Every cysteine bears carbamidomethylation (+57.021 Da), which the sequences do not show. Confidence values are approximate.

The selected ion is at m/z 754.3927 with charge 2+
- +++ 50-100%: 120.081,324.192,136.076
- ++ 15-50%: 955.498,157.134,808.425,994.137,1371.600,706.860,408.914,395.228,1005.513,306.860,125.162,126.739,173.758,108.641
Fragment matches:
  120.081 imm. F
  324.192 b3
  395.228 b4
  808.425 y8
  955.498 y9
Plausible peptides:
1. [Gln->pyro-Glu]-QVIASAFTTLGSAMK [high]
Calculated monoisotopic mass: 1506.7752 Da
Precursor mass error: -2.9 ppm
Backbone bonds with an ion: 4 of 14
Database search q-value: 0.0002
Protein's organism: Trypanosoma brucei
Precursor neutral mass: 1506.771 Da
Order not shown by the fragments: Q1-I3, S5-A6, T8-K15

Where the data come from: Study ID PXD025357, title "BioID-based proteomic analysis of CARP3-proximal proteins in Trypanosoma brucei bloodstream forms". Source species: Trypanosoma brucei. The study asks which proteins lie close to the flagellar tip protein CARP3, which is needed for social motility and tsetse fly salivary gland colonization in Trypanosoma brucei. Conditions of this sample: material: cells; time: bloodstream form. Proteolysis: trypsin. Instrument for these spectra: Q Exactive. Peaks come from MaxQuant's processed lists, in which most multiply charged fragments are given as 1+.